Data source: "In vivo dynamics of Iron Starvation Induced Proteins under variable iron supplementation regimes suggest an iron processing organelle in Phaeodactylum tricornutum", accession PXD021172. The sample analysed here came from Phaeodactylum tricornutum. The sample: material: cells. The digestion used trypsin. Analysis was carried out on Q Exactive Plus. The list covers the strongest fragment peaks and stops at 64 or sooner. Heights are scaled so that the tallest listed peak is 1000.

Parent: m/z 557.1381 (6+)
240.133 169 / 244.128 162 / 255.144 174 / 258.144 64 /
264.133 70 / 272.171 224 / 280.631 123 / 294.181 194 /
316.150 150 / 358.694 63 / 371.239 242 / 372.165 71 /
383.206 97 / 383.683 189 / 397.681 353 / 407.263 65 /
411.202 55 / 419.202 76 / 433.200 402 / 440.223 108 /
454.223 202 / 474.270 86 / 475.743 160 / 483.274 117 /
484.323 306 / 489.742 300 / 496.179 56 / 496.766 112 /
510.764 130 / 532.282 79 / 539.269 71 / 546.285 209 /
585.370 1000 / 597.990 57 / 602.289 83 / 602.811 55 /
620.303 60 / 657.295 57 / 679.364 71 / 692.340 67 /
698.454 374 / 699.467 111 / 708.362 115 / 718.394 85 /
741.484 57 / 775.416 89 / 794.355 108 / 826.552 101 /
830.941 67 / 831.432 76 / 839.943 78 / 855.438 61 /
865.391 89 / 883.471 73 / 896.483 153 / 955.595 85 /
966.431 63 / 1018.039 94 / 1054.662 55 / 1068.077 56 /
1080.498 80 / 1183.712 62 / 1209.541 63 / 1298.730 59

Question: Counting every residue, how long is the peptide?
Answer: It contains 30 residues.

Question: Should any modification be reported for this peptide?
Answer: Nope.

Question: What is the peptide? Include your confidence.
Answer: LIAYHEVGHAIVGSVLENHDEVEKITLVPR
Confidence in the match: 0.99

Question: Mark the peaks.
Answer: 240.13 (int EK-18), 244.13 (int VGS), 255.14 (y2-17), 258.14 (int EK), 272.17 (y2), 371.24 (y3), 372.17 (int AYH), 484.32 (y4), 496.18 (int ENHD), 510.76 (b9^2+), 546.29 (b10^2+), 585.37 (y5), 597.99 (y15^3+), 698.45 (y6), 718.39 (y12^2+), 775.42 (y13^2+), 826.55 (y7), 830.94 (y14-18^2+), 831.43 (y14-17^2+), 839.94 (y14^2+), 883.47 (b8), 896.48 (y15^2+), 955.60 (y8), 1018.04 (y18^2+), 1054.66 (y9), 1183.71 (y10), 1298.73 (y11)

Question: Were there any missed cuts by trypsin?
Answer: The enzyme failed to cut after K24, giving a count of 1.

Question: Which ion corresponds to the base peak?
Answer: m/z 585.370: y5, the last 5 residues (TLVPR), charge 1+.

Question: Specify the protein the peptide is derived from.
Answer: ATP-dependent zinc metalloprotease FtsH (ftsH, A0A6B9XNC3), residues 437 to 466.

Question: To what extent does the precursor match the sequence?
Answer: +0.6 ppm, based on a calculated m/z of 557.1378.